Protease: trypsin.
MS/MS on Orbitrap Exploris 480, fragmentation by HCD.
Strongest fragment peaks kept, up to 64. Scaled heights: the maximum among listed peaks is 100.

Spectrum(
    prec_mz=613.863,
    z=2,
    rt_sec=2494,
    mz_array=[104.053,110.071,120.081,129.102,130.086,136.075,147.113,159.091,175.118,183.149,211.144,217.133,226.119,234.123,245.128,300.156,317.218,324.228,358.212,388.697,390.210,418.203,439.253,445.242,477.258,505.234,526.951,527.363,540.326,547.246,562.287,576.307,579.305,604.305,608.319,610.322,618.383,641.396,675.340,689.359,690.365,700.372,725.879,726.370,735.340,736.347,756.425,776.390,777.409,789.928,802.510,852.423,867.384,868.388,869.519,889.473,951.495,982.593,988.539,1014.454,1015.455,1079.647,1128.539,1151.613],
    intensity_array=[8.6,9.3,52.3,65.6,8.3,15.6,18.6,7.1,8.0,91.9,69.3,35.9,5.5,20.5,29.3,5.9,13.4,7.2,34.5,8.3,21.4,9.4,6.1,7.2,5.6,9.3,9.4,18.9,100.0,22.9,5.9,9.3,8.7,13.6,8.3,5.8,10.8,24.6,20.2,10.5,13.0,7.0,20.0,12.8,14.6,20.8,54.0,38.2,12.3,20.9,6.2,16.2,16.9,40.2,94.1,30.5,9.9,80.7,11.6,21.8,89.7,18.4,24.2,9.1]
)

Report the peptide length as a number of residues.
11 amino acid residues.

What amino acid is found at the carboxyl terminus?
The residue is lysine (K).

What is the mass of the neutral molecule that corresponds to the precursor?
Take the m/z, subtract 1.00728, multiply what remains by 2, and you get 1225.711 Da.

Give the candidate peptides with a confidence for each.
1. FPLLDNPLGLK	0.99

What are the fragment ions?
120.08 = F immonium; 129.10 = y1-H2O; 130.09 = y1-NH3; 147.11 = y1; 217.13 = a2; 245.13 = b2; 317.22 = y3; 324.23 = int PLL; 358.21 = b3; 439.25 = int PLLD; 540.33 = y10²⁺; 641.40 = y6; 700.37 = b6; 756.43 = y7; 982.59 = y9; 1079.65 = y10
Likely co-fragmented peptide: NFKAEVYVLTKEEGGR, 3+, precursor 613.99. Ions: 175.12 = y1; 418.20 = y4; 547.25 = y5; 675.34 = y6; 689.36 = b6; 776.39 = y7; 852.42 = b7; 889.47 = y8; 951.50 = b8; 988.54 = y9